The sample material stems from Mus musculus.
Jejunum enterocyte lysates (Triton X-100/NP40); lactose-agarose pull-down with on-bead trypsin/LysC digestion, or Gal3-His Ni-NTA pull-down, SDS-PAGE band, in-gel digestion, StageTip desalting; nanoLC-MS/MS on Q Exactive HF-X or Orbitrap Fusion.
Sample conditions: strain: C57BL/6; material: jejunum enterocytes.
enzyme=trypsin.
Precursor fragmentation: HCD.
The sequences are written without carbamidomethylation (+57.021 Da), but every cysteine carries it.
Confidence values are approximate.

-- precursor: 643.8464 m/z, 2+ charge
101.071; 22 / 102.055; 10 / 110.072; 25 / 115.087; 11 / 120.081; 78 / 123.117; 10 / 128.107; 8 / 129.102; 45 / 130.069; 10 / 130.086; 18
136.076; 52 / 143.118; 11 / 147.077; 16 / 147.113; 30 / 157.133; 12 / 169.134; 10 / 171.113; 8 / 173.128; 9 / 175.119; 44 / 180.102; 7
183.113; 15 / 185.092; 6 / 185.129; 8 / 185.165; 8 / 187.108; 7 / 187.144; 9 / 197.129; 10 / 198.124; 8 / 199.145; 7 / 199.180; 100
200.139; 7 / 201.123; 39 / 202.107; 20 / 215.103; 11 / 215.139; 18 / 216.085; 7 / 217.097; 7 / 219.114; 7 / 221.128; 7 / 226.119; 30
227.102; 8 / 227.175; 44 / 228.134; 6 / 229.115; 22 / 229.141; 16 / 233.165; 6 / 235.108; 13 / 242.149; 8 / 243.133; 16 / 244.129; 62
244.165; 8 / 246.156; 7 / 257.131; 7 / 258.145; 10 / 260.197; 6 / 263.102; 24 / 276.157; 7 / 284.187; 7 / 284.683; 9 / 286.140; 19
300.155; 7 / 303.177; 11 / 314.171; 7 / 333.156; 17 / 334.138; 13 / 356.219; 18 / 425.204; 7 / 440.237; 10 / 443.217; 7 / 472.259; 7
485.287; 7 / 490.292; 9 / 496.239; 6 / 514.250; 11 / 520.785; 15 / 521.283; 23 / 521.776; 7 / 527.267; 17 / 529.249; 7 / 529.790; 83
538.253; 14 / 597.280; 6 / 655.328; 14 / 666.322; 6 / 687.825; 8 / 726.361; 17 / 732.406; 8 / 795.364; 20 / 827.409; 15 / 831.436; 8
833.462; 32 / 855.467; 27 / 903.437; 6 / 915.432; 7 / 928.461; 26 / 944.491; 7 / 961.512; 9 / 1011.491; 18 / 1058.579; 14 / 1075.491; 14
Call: IDPQTLETLEK (prob. 99%)
Calculated mass: 1285.6765 Da; Precursor mass error: +1.3 ppm; Share of listed intensity explained: 26%; Backbone bonds with an ion: 7 of 10; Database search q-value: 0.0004; From protein: Beta,beta-carotene 15,15'-dioxygenase (Bco1, Q9JJS6); Location: 147-157; Protein's organism: Mus musculus; Neutral mass: 1285.678 Da; Order not shown by the fragments: I1-D2, L6-E7, T8-L9
Peak identities: 101.071 (imm. Q), 102.055 (imm. E), 129.102 (y1-H2O), 130.086 (y1-NH3), 147.113 (y1), 201.123 (a2), 229.115 (b2), 258.145 (y2-H2O), 276.157 (y2), 472.259 (y8-H2O^2), 490.292 (y4), 520.785 (y9-H2O^2), 521.283 (y9-NH3^2), 529.790 (y9^2), 538.253 (b5-NH3), 732.406 (y6), 833.462 (y7), 944.491 (y8-NH3), 961.512 (y8), 1058.579 (y9)
Another precursor seems to contribute: IIEVVDAIM[Oxidation]TTAQSHQR/3 at m/z 643.34, with 175.119 (y1), 227.175 (b2), 303.177 (y2), 356.219 (b3), 440.237 (y3), 527.267 (y4), 655.328 (y5), 726.361 (y6), 827.409 (y7), 928.461 (y8), 1075.491 (y9)